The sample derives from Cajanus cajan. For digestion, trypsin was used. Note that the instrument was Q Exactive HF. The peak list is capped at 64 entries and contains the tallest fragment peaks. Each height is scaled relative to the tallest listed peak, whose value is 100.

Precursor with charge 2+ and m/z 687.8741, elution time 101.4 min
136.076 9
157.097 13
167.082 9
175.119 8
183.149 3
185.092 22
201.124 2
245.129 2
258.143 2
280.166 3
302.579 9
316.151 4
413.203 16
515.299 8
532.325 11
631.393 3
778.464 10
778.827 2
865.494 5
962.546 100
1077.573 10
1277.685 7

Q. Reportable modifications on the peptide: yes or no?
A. No.

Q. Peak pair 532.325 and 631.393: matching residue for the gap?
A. Observed 99.068, residue mass 99.068, matched to valine (V).

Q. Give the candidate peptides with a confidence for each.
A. {"PSIDPSFVPFLR": "99%"}

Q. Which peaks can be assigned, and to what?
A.
157.097	a2+
167.082	b2-H2O+
175.119	y1+
185.092	b2+
201.124	SI internal
245.129	PF internal
280.166	b3-H2O+
316.151	SID internal
413.203	b4+
515.299	y4-NH3+
532.325	y4+
631.393	y5+
778.464	y6+
865.494	y7+
962.546	y8+
1077.573	y9+
1277.685	y11+

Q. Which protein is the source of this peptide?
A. peroxidase (KK1_022958, A0A151T0N8), residues 148 to 159.

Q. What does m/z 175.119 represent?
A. m/z 175.119 is assigned as y1+, that is, the last residue (R), charge 1+.